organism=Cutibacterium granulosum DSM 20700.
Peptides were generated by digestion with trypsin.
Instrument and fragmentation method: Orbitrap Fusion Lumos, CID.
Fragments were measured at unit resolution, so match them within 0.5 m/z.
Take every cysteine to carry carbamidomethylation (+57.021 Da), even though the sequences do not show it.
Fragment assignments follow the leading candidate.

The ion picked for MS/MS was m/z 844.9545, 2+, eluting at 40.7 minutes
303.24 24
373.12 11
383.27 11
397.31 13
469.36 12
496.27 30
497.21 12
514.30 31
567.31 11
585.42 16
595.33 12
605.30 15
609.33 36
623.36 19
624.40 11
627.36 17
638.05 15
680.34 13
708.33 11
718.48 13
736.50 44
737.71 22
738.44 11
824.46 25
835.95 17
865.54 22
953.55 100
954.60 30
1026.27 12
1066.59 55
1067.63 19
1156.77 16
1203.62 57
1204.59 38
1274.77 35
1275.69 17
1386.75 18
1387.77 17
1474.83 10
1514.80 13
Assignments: 303.24 (y2 +KR), 824.46 (y6), 953.55 (y7 +E), 1066.59 (y8 +I), 1203.62 (y9 +H), 1274.77 (y10 +A), 638.05 (y10^2), 1387.77 (y11 +I), 1474.83 (y12 +S), 623.36 (b6), 736.50 (b7 +I), 865.54 (b8 +E), 1156.77 (b10 +YQ), 1386.75 (b12 +TE), 1514.80 (b13 +K), 397.31 (b4-18), 469.36 (b5-17), 605.30 (b6-18), 718.48 (b7-18), 595.33 (a6), 835.95 (precursor-18^2), 954.60 (y7 iso1), 1067.63 (y8 iso1), 1204.59 (y9 iso1), 1275.69 (y10 iso1)
Top hit: TISIAHIEYQTEKR
How sure: secure
Mods: none | Molecular formula: C74H121N21O24 | Error: +3.0 ppm | Protein match: Elongation factor Tu (tuf, U1G9Y4) | Measured neutral mass: 1687.894 Da | Specificity: one end was not made by the enzyme | Residues the ladder does not order: T1-I2, Y9-Q10, T11-E12